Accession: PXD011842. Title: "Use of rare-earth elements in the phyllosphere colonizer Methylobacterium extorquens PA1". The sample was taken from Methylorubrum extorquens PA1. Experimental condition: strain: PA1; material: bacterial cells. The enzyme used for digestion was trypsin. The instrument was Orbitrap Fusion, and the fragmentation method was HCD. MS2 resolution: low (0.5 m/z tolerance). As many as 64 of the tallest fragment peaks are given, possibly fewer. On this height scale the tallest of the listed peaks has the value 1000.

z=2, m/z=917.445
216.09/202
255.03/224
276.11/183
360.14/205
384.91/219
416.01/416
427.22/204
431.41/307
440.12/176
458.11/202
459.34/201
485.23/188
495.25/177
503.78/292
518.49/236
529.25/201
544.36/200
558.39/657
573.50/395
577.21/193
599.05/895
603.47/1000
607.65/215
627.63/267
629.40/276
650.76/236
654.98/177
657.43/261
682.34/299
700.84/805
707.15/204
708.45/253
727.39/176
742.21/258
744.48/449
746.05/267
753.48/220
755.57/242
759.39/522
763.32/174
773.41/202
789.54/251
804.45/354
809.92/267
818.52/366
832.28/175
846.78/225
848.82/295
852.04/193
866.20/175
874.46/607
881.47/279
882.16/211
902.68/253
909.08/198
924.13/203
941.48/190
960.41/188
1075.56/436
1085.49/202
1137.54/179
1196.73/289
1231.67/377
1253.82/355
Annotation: 276.11 -> y2 +TR, 603.47 -> y5 +PTE, 759.39 -> y7 +GV, 874.46 -> y8 +D, 1196.73 -> y11 +PPK, 599.05 -> y11^2, 1253.82 -> y12 +G, 627.63 -> y12^2, 700.84 -> y13^2 +F, 744.48 -> y14^2 +S, 216.09 -> b3 +GAS, 960.41 -> b10, 1075.56 -> b11 +D, 1231.67 -> b13 +GV
Rank 1: GASMSFGPPKDGVPTETR - 99%
Formula: C78H124N22O27S
Bonds covered: 9 of 17
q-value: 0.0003
Observed mass: 1832.875 Da
Residues the ladder does not order: G1-S3, P8-K10, G12-V13, P14-E16, T17-R18